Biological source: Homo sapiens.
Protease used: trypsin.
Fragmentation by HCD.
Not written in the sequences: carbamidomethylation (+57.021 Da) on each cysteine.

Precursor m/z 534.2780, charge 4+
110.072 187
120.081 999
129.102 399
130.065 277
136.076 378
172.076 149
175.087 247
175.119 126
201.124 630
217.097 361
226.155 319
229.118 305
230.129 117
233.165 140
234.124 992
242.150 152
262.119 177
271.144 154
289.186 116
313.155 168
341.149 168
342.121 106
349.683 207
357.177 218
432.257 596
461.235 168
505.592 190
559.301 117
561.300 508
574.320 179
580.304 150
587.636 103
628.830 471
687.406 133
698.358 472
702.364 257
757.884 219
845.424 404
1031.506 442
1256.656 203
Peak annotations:
imm. H: 110.072
imm. F: 120.081
y1: 175.119
LS internal: 201.124
PK internal: 226.155
ID internal: 229.118
a2: 234.124
IQ internal: 242.150
b2: 262.119
y6²⁺: 349.683
DIQ internal: 357.177
y4: 432.257
FPKW internal: 559.301
y5: 561.300
y9²⁺: 580.304
y10²⁺: 628.830
y6: 698.358
y11²⁺: 702.364
y12-NH3²⁺: 757.884
y7: 845.424
y8: 1031.506
y10: 1256.656
Proposed sequence: NFIDIQFPKWFHEGLSR
Assignment confidence: 0.99
Theoretical neutral mass: 2133.0796 Da
Precursor error: +1.5 ppm
Explained intensity: 70%
Backbone bonds with an ion: 10 of 16
Source protein: GRB2-related adapter protein 2 (GRAP2, O75791)
Species: Homo sapiens
Order not shown by the fragments: N1-F2, I3-Q6, G14-S16